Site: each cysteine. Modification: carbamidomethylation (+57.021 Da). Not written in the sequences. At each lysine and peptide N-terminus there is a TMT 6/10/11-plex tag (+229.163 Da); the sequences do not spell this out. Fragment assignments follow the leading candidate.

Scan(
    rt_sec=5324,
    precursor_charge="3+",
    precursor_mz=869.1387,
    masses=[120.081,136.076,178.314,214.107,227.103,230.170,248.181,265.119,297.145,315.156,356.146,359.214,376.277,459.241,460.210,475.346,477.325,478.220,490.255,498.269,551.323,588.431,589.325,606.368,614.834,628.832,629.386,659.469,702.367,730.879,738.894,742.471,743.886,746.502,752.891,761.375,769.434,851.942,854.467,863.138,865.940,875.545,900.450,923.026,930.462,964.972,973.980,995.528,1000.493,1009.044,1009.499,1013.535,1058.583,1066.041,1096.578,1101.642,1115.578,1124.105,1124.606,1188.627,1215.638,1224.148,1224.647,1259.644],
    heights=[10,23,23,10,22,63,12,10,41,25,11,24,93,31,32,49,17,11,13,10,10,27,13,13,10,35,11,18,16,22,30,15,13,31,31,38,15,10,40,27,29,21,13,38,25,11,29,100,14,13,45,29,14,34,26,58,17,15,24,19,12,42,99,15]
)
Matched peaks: y1+ at 376.28; y2+ at 475.35; y3+ at 588.43; y4+ at 659.47; y5+ at 746.50; y6+ at 875.55; y8+ at 1101.64; y8++ at 551.32; y14++ at 923.03; y16++ at 1009.04; y17++ at 1058.58; y18++ at 1124.11; b1+ at 359.21; b2+ at 490.26; b3+ at 589.33; b5+ at 761.38; b6++ at 459.24; b9++ at 628.83; b10++ at 702.37; b11++ at 752.89; b13++ at 865.94; b14++ at 930.46; b15++ at 973.98; b16++ at 1009.50; b17++ at 1066.04; b18++ at 1115.58; b6-NH3+ at 900.45; b7-NH3+ at 1013.54; b11-H2O++ at 743.89; b15-H2O++ at 964.97; b16-H2O++ at 1000.49; prec-H2O+++ at 863.14; internal-PE at 227.10; internal-PEE at 356.15; imm F at 120.08; tag ion at 230.17; y18++ isotope at 1124.61
Shortlist:
1) EMVGDRLPEFTPEESALVK | 0.99
PTMs: only the fixed ones; Chemical formula: C110[13C]8H191N25[15N]2O36S; Calculated monoisotopic mass: 2604.3875 Da; Matched intensity: 59%; Backbone bonds with an ion: 14 of 18; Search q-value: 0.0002; Stretches of unproven order: G4-D5, L7-E9, P12-E13

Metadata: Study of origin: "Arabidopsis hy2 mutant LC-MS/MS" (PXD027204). The material is from Arabidopsis thaliana. Sample conditions: strain: Col-4; material: seedlings; genotype: wild type; medium: half-strength Murashige and Skoog, 1% sucrose, agar; fraction: 5. The digestion used trypsin. How were the spectra acquired? On Orbitrap Fusion Lumos, using HCD.